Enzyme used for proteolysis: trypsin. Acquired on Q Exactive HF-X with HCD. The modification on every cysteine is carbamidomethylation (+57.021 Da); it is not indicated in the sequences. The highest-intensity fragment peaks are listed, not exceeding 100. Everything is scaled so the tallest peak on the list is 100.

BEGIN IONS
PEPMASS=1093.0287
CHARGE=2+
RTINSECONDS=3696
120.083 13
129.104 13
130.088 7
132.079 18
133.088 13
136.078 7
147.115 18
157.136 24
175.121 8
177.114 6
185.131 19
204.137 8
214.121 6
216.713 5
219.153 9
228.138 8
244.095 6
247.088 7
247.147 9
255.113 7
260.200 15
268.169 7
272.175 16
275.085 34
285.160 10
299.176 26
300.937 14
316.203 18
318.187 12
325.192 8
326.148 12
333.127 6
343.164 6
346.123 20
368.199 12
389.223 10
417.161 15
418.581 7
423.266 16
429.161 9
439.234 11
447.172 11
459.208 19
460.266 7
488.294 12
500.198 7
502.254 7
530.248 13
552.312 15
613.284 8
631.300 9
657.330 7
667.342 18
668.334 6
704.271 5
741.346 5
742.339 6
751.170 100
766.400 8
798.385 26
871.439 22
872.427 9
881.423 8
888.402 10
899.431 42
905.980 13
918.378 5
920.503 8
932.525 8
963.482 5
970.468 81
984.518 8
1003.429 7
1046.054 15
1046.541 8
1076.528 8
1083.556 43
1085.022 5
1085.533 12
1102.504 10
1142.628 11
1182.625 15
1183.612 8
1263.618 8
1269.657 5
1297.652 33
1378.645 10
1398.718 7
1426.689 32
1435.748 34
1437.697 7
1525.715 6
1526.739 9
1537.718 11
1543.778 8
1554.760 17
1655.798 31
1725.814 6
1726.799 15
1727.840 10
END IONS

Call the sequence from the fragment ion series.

Precursor m/z = 1093.0287, charge = 2+, neutral mass = 2184.043 Da.

From the C-terminus, the y series, with water plus one proton (19.018) as its origin:
y1 147.115: +128.097 = K
y2 260.200: +113.085 = L/I
y3 423.266: +163.066 = Y
y4 552.312: +129.046 = E
y5 667.342: +115.030 = D
y6 798.385: +131.043 = M
y7 899.431: +101.046 = T
y8 970.468: +71.037 = A
y9 1083.556: +113.088 = L/I
y10 1182.625: +99.069 = V
y11 1297.652: +115.027 = D
y12 1426.689: +129.037 = E
y13 1554.760: +128.071 = Q
y14 1655.798: +101.038 = T
Taking the last y ion from MH+ leaves 529.25 = a stretch of undetermined residues

b series | from N-terminus | start H+ (1.007):
b2 185.131: +184.124 = a gap consistent with A + L/I
b3 299.176: +114.045 = N
b4 459.208: +160.032 = C(+57.02)
b5 530.248: +71.040 = A
b6 631.300: +101.052 = T
b8 888.402: +257.102 = a gap consistent with A + W, or C(+57.02) + P, or E + Q
b9 1003.429: +115.027 = D
b10 1102.504: +99.075 = V

Partial sequence: [184.124]NCATQEDVLATMDEYLK. L = Leu or Ile.

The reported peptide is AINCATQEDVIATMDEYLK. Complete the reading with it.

184.124 Da is AI, whose residues add up to 184.121.
The whole peptide comes to 2184.008 Da, against 2184.043 measured.

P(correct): 0.99
Interpreted peaks: {"147.115": "y1", "260.200": "y2", "423.266": "y3", "552.312": "y4", "667.342": "y5", "798.385": "y6", "899.431": "y7", "970.468": "y8", "1083.556": "y9", "1182.625": "y10", "1297.652": "y11", "1426.689": "y12", "1554.760": "y13", "1655.798": "y14", "185.131": "b2", "299.176": "b3", "459.208": "b4", "530.248": "b5", "631.300": "b6", "888.402": "b8", "1003.429": "b9", "1102.504": "b10", "129.104": "y1-H2O", "130.088": "y1-NH3", "881.423": "y7-H2O", "1537.718": "y13-NH3", "613.284": "b6-H2O", "741.346": "b7-H2O", "157.136": "a2", "502.254": "a5", "228.138": "internal IN", "247.088": "internal NC-CO", "275.085": "internal NC", "333.127": "internal CAT", "346.123": "internal NCA", "447.172": "internal NCAT", "136.078": "Imm-Y"}